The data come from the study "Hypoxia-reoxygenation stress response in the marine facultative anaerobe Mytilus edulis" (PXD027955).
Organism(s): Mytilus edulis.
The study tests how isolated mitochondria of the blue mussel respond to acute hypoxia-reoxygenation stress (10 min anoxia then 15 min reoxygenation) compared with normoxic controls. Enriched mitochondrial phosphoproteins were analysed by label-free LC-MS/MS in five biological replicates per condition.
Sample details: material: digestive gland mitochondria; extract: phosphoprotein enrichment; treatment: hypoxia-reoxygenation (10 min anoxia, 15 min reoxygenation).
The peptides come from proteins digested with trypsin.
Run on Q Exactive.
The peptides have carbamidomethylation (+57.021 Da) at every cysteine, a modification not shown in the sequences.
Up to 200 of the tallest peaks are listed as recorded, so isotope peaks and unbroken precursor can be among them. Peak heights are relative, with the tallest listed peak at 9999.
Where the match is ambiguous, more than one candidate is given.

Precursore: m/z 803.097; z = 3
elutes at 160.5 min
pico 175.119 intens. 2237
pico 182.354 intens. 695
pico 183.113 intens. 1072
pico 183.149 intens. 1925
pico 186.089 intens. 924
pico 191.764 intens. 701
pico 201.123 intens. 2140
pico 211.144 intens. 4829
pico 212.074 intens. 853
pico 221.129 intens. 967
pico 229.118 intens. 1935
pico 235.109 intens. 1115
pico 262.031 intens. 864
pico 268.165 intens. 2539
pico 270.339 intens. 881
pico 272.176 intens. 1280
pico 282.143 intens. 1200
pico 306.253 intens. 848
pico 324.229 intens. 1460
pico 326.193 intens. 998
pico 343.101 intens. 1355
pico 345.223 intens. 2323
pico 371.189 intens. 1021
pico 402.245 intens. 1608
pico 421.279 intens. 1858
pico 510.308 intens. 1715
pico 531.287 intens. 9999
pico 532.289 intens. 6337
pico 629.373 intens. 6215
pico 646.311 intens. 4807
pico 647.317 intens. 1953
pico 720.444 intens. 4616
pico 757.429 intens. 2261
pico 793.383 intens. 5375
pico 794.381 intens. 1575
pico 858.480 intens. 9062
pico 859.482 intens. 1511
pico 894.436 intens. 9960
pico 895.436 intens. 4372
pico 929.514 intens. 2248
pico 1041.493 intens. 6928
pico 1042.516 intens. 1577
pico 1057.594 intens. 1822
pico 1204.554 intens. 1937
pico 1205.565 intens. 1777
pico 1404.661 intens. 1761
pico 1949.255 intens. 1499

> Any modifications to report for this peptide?
No, nothing to report.

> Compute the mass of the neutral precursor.
A neutral mass of 2406.269 Da follows from (m/z − 1.00728) × 3.

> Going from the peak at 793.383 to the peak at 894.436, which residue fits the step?
Delta = 101.053; match: threonine (T) (residue mass 101.048).

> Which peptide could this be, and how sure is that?
GLPLPILWIAEYFTFDGEGIR (high)

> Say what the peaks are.
y1+ (175.119); internal LP-CO (183.149); internal LP (211.144); b3+ (268.165); internal LPL (324.229); y3+ (345.223); internal LPLP (421.279); internal PILW (510.308); y5+ (531.287); y5+ M+1 (532.289); y6+ (646.311); y6+ M+1 (647.317); internal PLPILW (720.444); y7+ (793.383); y7+ M+1 (794.381); y8+ (894.436); y8+ M+1 (895.436); y9+ (1041.493); y10+ (1204.554); y10+ M+1 (1205.565); y12+ (1404.661)
Probable co-eluting peptide: EVAAFAQFGSDLDQATQNLLNR (3+), giving b2+ (229.118); b4+ (371.189); y3+ (402.245); y5+ (629.373); y6+ (757.429); y7+ (858.480); y8+ (929.514)